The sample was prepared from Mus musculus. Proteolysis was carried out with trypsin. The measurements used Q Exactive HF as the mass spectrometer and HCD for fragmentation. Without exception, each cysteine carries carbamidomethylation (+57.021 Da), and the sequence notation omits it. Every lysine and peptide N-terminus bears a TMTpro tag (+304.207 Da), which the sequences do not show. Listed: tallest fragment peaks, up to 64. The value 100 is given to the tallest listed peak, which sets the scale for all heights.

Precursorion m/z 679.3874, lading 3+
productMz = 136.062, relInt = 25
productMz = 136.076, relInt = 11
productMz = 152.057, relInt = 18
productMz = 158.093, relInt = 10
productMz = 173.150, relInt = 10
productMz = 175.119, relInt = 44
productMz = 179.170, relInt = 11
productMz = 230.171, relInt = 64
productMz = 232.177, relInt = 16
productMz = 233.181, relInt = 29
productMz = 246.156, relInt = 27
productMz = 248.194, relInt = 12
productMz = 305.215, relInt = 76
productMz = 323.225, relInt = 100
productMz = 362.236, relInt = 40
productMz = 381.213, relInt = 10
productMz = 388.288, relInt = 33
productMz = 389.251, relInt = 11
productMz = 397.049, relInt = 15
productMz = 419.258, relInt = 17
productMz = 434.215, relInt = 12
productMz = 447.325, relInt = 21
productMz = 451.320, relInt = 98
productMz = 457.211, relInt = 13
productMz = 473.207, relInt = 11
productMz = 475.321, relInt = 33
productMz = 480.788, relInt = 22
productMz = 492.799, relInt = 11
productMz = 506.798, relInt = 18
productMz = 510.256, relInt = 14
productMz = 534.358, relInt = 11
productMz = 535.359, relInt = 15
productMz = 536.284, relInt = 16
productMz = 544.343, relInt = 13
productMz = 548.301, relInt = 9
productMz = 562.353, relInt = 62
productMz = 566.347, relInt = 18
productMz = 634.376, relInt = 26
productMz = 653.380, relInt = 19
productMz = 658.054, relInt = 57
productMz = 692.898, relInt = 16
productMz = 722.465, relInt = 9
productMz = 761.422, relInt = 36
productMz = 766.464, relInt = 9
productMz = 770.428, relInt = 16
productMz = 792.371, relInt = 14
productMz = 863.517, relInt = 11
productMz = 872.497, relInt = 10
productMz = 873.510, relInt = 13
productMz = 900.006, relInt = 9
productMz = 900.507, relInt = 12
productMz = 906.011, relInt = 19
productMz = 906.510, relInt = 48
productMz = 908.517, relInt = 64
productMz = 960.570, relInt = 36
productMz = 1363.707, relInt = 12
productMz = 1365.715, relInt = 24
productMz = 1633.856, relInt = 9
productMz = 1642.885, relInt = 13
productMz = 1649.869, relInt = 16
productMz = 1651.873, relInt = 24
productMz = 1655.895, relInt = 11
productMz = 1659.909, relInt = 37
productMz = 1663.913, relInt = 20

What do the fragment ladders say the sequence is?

A precursor at m/z 679.3874 with charge 3+ means a neutral mass of 2035.140 Da.

y ions read from the C-terminal end; the starting point is water plus a proton (19.018):
y1 451.320: +432.302 = K(+304.21)
y2 566.347: +115.027 = D
y3 653.380: +87.033 = S
y4 766.464: +113.084 = L/I
y5 863.517: +97.053 = P
y6 960.570: +97.053 = P
Delta mass, final y ion to intact peptide (MH+): 1075.58 = an unread stretch

b fragments, read from the N-terminus, starting with one proton (1.007):
b1 362.236: +361.229 = G with the terminal +304.21
b2 475.321: +113.085 = L/I
b3 562.353: +87.032 = S

Across the two ladders, b 562.353 to the complement of y 960.570: 514.23 = an unread stretch

Reading, N- to C-terminus: GLS(514.23 Da)PPLSDK (unresolved stretches are given as masses). L = Leu or Ile.

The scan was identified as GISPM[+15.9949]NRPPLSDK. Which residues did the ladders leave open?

PM[+15.9949]NR weighs 514.232, for the gap of 514.23.
Peptide mass: 2035.138 Da (calculated).

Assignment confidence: near certain, 99%
Annotated peaks: 451.320 y(1), 566.347 y(2), 653.380 y(3), 766.464 y(4), 863.517 y(5), 960.570 y(6), 480.788 y(6)^2, 362.236 b(1), 475.321 b(2), 562.353 b(3), 544.343 b(3)-H2O, 447.325 a(2), 534.358 a(3), 658.054 p-CH4SO^3, 510.256 int. PPLSD, 305.215 whole tag